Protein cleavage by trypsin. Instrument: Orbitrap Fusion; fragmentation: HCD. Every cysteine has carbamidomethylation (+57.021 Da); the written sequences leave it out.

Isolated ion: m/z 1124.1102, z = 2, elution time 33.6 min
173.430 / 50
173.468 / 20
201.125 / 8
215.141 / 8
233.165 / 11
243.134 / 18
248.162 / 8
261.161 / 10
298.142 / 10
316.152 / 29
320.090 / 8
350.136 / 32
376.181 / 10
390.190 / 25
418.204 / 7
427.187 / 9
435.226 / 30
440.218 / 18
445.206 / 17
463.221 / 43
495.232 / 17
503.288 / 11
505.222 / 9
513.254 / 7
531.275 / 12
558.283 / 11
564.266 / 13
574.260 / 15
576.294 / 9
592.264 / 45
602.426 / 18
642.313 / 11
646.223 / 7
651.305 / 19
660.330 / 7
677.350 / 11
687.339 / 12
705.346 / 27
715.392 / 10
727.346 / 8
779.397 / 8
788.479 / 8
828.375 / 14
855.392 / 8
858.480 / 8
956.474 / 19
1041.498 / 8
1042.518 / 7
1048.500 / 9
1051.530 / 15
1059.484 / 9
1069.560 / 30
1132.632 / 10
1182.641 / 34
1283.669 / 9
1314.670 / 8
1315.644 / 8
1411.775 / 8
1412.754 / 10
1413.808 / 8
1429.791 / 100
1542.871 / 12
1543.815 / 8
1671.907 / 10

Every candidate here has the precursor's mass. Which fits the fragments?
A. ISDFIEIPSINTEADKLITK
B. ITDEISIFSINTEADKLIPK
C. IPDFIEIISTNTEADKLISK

Answer: A, ISDFIEIPSINTEADKLITK. Number of matched b and y ions: 13 for A, 1 for B and 0 for C.

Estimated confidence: confident, 99%
Assignments: {"201.125": "b2", "248.162": "y2", "298.142": "b3-H2O", "316.152": "b3", "350.136": "int. SDF", "435.226": "a4", "445.206": "b4-H2O", "463.221": "b4", "503.288": "int. FIEI", "558.283": "b5-H2O", "576.294": "b5", "602.426": "y5", "642.313": "int. PSINTE", "677.350": "a6", "687.339": "b6-H2O", "705.346": "b6", "715.392": "y13++", "788.479": "y7", "1132.632": "y10", "1411.775": "y13-H2O", "1412.754": "y13-NH3", "1429.791": "y13", "1542.871": "y14", "1671.907": "y15"}